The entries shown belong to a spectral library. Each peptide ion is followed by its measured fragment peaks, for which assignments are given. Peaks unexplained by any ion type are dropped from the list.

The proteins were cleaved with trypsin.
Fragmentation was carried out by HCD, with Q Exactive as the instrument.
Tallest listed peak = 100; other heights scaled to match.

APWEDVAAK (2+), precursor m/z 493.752
70.066 ... 41 imm. P, 72.082 ... 22 imm. V
84.045 ... 2 imm. E-18, 84.082 ... 7 imm. K-17
102.055 ... 3 imm. E, 129.102 ... 12 y1-18
130.086 ... 6 y1-17, 141.102 ... 33 a2
147.113 ... 13 y1, 159.092 ... 12 imm. W
169.097 ... 19 b2, 200.140 ... 3 y2-18
201.123 ... 3 y2-17, 218.150 ... 6 y2
256.145 ... 6 internal PW-28, 284.140 ... 8 internal PW
289.188 ... 6 y3, 355.177 ... 2 b3
388.256 ... 6 y4, 401.191 ... 12 y7-17^2+
409.706 ... 2 y7^2+, 413.182 ... 3 internal PWE
431.158 ... 2 internal WED, 449.228 ... 2 y8-18^2+
458.233 ... 100 y8^2+, 503.286 ... 7 y5
528.206 ... 4 internal PWED, 614.313 ... 2 y6-18
627.278 ... 3 internal PWEDV, 632.326 ... 25 y6
698.319 ... 2 b6, 769.347 ... 2 b7
818.404 ... 40 y7, 915.453 ... 5 y8
Estimated probability: 0.99

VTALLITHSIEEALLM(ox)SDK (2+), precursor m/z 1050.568
147.113 ... 9 y1, 201.124 ... 7 b2
254.150 ... 21 b3-18, 272.164 ... 12 b3
286.177 ... 7 internal TAL, 349.172 ... 18 y3
357.250 ... 12 a4, 385.245 ... 31 b4
399.262 ... 18 internal TALL, 432.209 ... 9 y4-64
470.334 ... 8 a5, 480.318 ... 11 b5-18
496.207 ... 21 y4, 498.330 ... 33 b5
609.290 ... 16 y5, 611.415 ... 11 b6
689.883 ... 8 b13^2+, 722.376 ... 8 y6
745.365 ... 7 y13^2+, 793.415 ... 10 y7
801.905 ... 7 y14^2+, 858.451 ... 13 y15^2+
950.511 ... 8 y17^2+, 1018.570 ... 100 prec-64^2+
1041.565 ... 25 prec-18^2+, 1164.584 ... 11 y10
1187.615 ... 13 y11-64, 1251.616 ... 26 y11
1307.725 ... 10 b12, 1324.673 ... 12 y12-64
1378.760 ... 13 b13, 1388.676 ... 29 y12
1425.726 ... 17 y13-64, 1489.720 ... 41 y13
1491.835 ... 18 b14, 1602.809 ... 19 y14
1604.929 ... 11 b15
Estimated probability: 0.99